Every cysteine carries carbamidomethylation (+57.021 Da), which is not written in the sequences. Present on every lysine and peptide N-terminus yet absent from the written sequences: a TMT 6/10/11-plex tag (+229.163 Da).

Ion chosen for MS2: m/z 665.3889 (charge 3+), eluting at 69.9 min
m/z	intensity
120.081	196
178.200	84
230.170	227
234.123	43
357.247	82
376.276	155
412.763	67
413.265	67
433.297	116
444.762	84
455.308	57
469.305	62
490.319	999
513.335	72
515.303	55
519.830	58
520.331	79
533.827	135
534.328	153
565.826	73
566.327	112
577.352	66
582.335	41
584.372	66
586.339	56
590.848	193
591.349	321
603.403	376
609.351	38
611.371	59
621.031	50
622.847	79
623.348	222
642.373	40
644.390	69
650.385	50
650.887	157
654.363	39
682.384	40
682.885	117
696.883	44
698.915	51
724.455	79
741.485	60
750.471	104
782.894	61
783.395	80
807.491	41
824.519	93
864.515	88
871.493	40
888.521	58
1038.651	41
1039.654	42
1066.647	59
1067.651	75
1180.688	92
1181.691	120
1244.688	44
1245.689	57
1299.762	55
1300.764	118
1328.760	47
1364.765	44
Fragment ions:
mz,ion
376.276,y1
433.297,y2
490.319,y3
603.403,y4
750.471,y5
864.515,y6
741.485,b4
888.521,b5
444.762,b5 2+
565.826,b7 2+
1244.688,b8
622.847,b8 2+
611.371,b3-NH3
724.455,b4-NH3
824.519,b5-CH4SO
871.493,b5-NH3
1066.647,b7-CH4SO
1180.688,b8-CH4SO
120.081,imm(F)
230.170,cleaved tag
1067.651,b7-CH4SO isotope
1181.691,b8-CH4SO isotope
1245.689,b8 isotope
Possible identities: {"RELLM[+15.9949]LENFIGGK": "99%"}
Formula: C84[13C]8H154N20[15N]2O24S
Share of listed intensity explained: 50%
Backbone bonds with an ion: 8 of 12
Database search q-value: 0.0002
Source protein: 2-aminomuconic semialdehyde dehydrogenase (Aldh8a1, Q8BH00)
Position in protein: 5-17

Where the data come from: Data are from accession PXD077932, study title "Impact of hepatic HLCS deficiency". Source organism: Mus musculus. Sample details: run type: fraction series; material: liver; genotype: Hlcs floxed; time: 24 h fasted; tmt mix: eGFP-injected control and iCre-injected Hlcs liver knockout; fraction: 12. Proteolysis was carried out with trypsin. Peptides were fragmented with HCD and the spectra were recorded on Orbitrap Fusion Lumos.